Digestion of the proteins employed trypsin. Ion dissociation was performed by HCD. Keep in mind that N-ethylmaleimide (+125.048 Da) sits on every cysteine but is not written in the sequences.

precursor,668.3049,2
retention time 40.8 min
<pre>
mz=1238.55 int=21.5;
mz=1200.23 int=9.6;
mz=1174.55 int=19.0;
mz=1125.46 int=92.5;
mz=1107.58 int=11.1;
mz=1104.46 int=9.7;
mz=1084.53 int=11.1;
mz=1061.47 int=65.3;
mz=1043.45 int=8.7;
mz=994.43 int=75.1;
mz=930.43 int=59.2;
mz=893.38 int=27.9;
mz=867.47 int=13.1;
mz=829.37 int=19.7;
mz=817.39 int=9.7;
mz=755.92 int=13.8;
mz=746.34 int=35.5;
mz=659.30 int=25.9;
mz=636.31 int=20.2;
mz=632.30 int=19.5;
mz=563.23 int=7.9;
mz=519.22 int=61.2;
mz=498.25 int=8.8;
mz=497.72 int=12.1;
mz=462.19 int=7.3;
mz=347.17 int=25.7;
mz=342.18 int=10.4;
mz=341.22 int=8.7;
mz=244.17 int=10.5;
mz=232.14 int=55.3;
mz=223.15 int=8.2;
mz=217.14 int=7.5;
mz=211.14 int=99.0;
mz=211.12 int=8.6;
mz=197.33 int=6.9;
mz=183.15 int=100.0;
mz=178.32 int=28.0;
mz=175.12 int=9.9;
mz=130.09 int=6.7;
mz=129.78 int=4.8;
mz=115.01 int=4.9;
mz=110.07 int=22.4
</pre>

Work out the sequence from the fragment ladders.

Precursor record: m/z 668.3049 | charge 2+ | neutral mass 1334.595 Da.

y series, read from the C-terminus, starting from water plus a proton (19.018):
y1 175.12: +156.10 = R
y2 232.14: +57.02 = G
y3 347.17: +115.03 = D
y4 462.19: +115.02 = D
y5 519.22: +57.03 = G
y6 632.30: +113.08 = L/I
y7 746.34: +114.04 = N
y8 893.38: +147.04 = M(+15.99)
y9 994.43: +101.05 = T
y10 1125.46: +131.03 = M
y11 1238.55: +113.09 = L/I
The last y ion falls 97.05 short of MH+, which corresponds to P

We read the b series from the N-terminus, starting from a proton (1.007):
b2 211.14: +210.13 = a gap that fits L/I + P (order open)
b3 342.18: +131.04 = M
b 817.39: +475.21 = an open gap
b 1104.46: +287.07 = an open gap
Last b -> MH+ - H2O (whole peptide): 213.13 = a gap that fits G + R (order open)

The spectrum is assigned to PLMTM[Oxidation]NIGDDGR, calculated mass 1334.596 Da. Caveat: nothing in these steps tells L from I.

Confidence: 0.99
Fragment annotation: 175.12 y1+ | 183.15 a2+ | 211.14 b2+ | 232.14 y2+ | 342.18 b3+ | 347.17 y3+ | 462.19 y4+ | 497.72 y9++ | 519.22 y5+ | 563.23 y10++ | 632.30 y6+ | 636.31 parent-CH4SO++ | 659.30 parent-H2O++ | 746.34 y7+ | 817.39 b7+ | 893.38 y8+ | 930.43 y9-CH4SO+ | 994.43 y9+ | 1061.47 y10-CH4SO+ | 1104.46 b10+ | 1125.46 y10+ | 1174.55 y11-CH4SO+ | 1238.55 y11+